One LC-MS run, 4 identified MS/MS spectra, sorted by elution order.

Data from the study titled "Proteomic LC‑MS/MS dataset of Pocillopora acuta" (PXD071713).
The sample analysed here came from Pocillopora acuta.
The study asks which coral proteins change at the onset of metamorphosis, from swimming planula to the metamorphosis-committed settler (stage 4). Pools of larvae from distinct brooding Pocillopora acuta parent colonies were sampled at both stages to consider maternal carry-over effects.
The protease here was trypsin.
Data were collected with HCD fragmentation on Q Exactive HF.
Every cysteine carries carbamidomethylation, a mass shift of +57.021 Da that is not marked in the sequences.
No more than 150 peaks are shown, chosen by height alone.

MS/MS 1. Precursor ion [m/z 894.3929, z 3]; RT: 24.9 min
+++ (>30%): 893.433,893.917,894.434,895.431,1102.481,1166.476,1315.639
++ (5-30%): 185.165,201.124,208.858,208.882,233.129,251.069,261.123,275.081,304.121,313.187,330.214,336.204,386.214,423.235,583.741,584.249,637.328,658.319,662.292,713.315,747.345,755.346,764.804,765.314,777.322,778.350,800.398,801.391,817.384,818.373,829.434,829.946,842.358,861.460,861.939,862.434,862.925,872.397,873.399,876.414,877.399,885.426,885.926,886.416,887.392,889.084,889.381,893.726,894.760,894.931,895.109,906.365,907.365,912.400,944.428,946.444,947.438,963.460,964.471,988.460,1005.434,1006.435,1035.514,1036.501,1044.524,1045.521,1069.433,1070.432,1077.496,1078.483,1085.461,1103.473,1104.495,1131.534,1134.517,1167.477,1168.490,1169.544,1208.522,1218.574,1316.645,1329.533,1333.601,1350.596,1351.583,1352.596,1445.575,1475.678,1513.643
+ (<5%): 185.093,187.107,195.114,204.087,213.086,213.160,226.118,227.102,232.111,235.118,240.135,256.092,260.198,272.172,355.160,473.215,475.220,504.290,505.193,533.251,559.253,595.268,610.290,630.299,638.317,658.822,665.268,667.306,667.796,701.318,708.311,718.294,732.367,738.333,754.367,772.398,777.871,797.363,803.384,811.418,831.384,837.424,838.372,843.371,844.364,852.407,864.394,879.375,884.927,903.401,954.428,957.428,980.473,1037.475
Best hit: VVHSVDYYNGTDYPYEDEM(ox)PNR with an M+2 precursor
Certainty: high, 90%
Runners-up: n/a
Chemical formula: C117H163N29O42S | Explained intensity: 25% | Bonds covered: 15 of 21 | Precursor neutral mass: 2680.157 Da (M+2 peak)
Interpreted peaks:
336.204 → b3+
386.214 → y3+
423.235 → b4+
504.290 → b5-H2O+
505.193 → int(PYED)
533.251 → y4+
559.253 → b10-NH3++
583.741 → y9++
637.328 → b6+
662.292 → y5+
665.268 → y10++
764.804 → y12-NH3++
772.398 → a7+
777.322 → y6+
800.398 → b7+
842.358 → y7-CH4SO+
887.392 → b15++
906.365 → y7+
907.365 → y7+ M+1
963.460 → b8+
964.471 → b8+ M+1
1069.433 → y8+
1070.432 → y8+ M+1
1077.496 → b9+
1102.481 → y9-CH4SO+
1134.517 → b10+
1166.476 → y9+
1167.477 → y9+ M+1
1168.490 → y9+ M+2
1329.533 → y10+
1350.596 → b12+
1513.643 → b13+

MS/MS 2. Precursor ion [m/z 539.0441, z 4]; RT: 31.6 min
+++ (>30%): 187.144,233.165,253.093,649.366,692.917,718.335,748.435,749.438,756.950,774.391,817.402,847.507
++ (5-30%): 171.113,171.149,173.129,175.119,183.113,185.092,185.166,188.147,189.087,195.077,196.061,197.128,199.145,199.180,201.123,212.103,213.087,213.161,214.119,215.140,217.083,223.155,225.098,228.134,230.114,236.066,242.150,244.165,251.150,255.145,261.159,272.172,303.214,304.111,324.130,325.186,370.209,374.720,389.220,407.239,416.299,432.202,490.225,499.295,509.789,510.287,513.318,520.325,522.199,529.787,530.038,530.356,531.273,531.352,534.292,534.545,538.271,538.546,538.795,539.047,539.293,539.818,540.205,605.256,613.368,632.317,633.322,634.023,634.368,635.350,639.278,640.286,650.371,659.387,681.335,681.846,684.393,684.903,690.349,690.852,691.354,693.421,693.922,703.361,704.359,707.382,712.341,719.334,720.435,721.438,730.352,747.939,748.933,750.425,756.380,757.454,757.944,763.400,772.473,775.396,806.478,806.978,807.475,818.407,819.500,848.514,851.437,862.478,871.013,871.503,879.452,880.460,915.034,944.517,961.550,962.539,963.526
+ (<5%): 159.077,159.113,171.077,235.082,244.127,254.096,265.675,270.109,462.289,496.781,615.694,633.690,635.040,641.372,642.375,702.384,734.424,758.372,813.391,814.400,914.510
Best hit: DHASEVQTLRLEIENLKR with an M+2 precursor
Certainty: very high, 99%
Runners-up: n/a
Chemical formula: C91H155N29O31 | Explained intensity: 39% | Bonds covered: 13 of 17 | Precursor neutral mass: 2152.147 Da (M+2 peak)
Interpreted peaks:
175.119 → y1+
225.098 → a2+
235.082 → b2-H2O+
253.093 → b2+
254.096 → b2+ M+1
265.675 → y4++
303.214 → y2+
324.130 → b3+
416.299 → y3+
499.295 → y8-NH3++
509.789 → y17++++
513.318 → y4-NH3+
522.199 → b5-H2O+
534.292 → precursor-NH3++++
534.545 → precursor-NH3++++ M+1
538.546 → precursor++++
538.795 → precursor++++ M+1
539.047 → precursor++++ M+2
539.293 → precursor++++ M+3
633.690 → y16+++
634.023 → y16+++ M+1
639.278 → b6+
640.286 → b6+ M+1
641.372 → y5-H2O+
642.375 → y5-H2O+ M+1
659.387 → y5+
681.335 → b12-H2O++
681.846 → b12-NH3++
690.349 → b12++
690.852 → b12++ M+1
691.354 → b12++ M+2
692.917 → y11++
693.421 → y11++ M+1
693.922 → y11++ M+2
747.939 → y12-H2O++
748.435 → y12-NH3++
748.933 → y12-NH3++ M+1
749.438 → y12-NH3++ M+2
756.950 → y12++
757.454 → y12++ M+1
772.473 → y6+
806.478 → y13++
806.978 → y13++ M+1
807.475 → y13++ M+2
862.478 → y14-NH3++
871.013 → y14++
914.510 → y15++

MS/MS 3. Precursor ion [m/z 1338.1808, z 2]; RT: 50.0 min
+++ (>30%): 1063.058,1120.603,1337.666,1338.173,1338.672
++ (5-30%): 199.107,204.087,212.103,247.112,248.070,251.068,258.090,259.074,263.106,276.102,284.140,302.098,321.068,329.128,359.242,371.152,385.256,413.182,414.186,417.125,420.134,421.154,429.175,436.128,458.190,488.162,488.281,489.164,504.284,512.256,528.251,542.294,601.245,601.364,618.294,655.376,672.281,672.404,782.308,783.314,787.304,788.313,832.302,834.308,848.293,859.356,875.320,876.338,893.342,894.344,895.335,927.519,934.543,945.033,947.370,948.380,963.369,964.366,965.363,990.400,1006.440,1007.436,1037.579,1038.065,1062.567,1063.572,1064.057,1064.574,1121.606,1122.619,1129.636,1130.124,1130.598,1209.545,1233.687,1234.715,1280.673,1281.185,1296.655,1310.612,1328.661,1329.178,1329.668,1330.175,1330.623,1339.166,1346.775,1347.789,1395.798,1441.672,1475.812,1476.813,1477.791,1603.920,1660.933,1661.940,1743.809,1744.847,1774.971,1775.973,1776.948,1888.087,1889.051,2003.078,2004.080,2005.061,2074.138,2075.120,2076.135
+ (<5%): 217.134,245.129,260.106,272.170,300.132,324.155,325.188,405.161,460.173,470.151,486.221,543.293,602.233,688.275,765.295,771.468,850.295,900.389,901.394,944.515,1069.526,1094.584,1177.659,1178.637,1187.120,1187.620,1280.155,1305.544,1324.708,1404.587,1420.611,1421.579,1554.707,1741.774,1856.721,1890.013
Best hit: DADDAIADLNGKELLGEYVALELAR with an M+1 precursor
Certainty: very high, 99%
Runners-up: n/a
Chemical formula: C116H188N30O42 | Explained intensity: 29% | Bonds covered: 20 of 24 | Precursor neutral mass: 2674.347 Da (M+1 peak)
Interpreted peaks:
302.098 → b3+
359.242 → y3+
417.125 → b4+
470.151 → b5-H2O+
488.162 → b5+
488.281 → y4+
489.164 → b5+ M+1
601.245 → b6+
601.364 → y5+
655.376 → y6-NH3+
672.281 → b7+
672.404 → y6+
771.468 → y7+
787.304 → b8+
788.313 → b8+ M+1
900.389 → b9+
901.394 → b9+ M+1
934.543 → y8+
944.515 → y17++
1037.579 → y19++
1120.603 → y10+
1121.606 → y10+ M+1
1129.636 → y21++
1178.637 → y22-NH3++
1187.120 → y22++
1187.620 → y22++ M+1
1233.687 → y11+
1280.155 → y24++
1310.612 → b13-H2O+
1328.661 → precursor-H2O++
1346.775 → y12+
1347.789 → y12+ M+1
1441.672 → b14+
1475.812 → y13+
1476.813 → y13+ M+1
1603.920 → y14+
1660.933 → y15+
1661.940 → y15+ M+1
1774.971 → y16+
1775.973 → y16+ M+1
1888.087 → y17+
2003.078 → y18+
2004.080 → y18+ M+1
2074.138 → y19+

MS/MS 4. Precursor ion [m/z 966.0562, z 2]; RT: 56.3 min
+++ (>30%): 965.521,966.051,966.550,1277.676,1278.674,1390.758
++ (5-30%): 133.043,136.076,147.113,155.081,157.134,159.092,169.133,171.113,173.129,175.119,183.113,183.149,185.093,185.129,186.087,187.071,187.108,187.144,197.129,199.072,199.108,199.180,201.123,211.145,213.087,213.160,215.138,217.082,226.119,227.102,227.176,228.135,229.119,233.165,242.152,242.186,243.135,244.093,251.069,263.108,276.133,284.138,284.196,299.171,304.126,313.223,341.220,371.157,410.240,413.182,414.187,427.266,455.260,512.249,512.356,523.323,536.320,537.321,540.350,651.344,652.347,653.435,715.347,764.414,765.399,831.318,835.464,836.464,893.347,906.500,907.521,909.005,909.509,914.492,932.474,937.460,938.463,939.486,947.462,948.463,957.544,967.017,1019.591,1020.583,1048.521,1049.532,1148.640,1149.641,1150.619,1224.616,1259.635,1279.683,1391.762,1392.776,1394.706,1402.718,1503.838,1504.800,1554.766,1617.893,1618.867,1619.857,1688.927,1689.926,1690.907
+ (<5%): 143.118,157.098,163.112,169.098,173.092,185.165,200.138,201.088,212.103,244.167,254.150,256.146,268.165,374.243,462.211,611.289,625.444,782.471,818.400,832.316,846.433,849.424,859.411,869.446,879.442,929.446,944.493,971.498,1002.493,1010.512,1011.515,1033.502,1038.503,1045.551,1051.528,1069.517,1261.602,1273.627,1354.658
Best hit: LKANLIEELAALDTFLR with an M+1 precursor
Certainty: very high, 99%
Runners-up: n/a
Chemical formula: C88H148N22O26 | Explained intensity: 37% | Bonds covered: 13 of 16 | Precursor neutral mass: 1930.098 Da (M+1 peak)
Interpreted peaks:
175.119 → y1+
242.186 → b2+
299.171 → int(ANL)
313.223 → b3+
341.220 → int(NLI)
410.240 → b4-NH3+
427.266 → b4+
512.356 → a5+
523.323 → b5-NH3+
536.320 → y4+
537.321 → y4+ M+1
540.350 → b5+
625.444 → a6+
651.344 → y5+
652.347 → y5+ M+1
653.435 → b6+
782.471 → b7+
835.464 → y7+
836.464 → y7+ M+1
906.500 → y8+
909.005 → y16++
909.509 → y16++ M+1
1019.591 → y9+
1148.640 → y10+
1149.641 → y10+ M+1
1277.676 → y11+
1278.674 → y11+ M+1
1279.683 → y11+ M+2
1390.758 → y12+
1391.762 → y12+ M+1
1392.776 → y12+ M+2
1503.838 → y13+
1617.893 → y14+
1688.927 → y15+
1689.926 → y15+ M+1